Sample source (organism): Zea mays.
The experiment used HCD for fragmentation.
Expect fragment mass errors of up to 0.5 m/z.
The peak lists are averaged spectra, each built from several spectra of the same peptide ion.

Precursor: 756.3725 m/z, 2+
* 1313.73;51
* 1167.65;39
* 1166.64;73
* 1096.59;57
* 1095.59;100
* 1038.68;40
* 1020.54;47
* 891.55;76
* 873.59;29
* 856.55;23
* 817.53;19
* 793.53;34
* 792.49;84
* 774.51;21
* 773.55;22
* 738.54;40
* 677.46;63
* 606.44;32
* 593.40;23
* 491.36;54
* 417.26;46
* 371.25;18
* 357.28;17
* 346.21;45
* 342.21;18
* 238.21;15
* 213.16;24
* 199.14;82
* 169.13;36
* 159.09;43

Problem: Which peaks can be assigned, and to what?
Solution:
y5: 491.36
y6 +D: 606.44
y7 +A: 677.46
y8 +D: 792.49
y9 +V: 891.55
y10 +F: 1038.68
y11 +G: 1095.59
y12 +A: 1166.64
y13 +F: 1313.73
b2 +PT: 199.14
b3 +F: 346.21
b4 +A: 417.26
y9-H2O: 873.59
b8-H2O: 817.53
a6: 593.40
y8 13C: 793.53
y11 13C: 1096.59
y12 13C: 1167.65

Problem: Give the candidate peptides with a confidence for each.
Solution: PTFAGFVDADISSGK 0.99

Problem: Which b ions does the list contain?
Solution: b2, b3 and b4.

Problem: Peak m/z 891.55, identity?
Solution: The ion at m/z 891.55 is y9, corresponding to the last 9 residues (VDADISSGK), charge 1+.

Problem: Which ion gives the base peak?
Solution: Assignment for m/z 1095.59: y11, i.e. the last 11 residues (GFVDADISSGK), charge 1+.

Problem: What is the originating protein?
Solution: Beta-fructofuranosidase, cell wall isozyme (P49174), residues 509 to 523.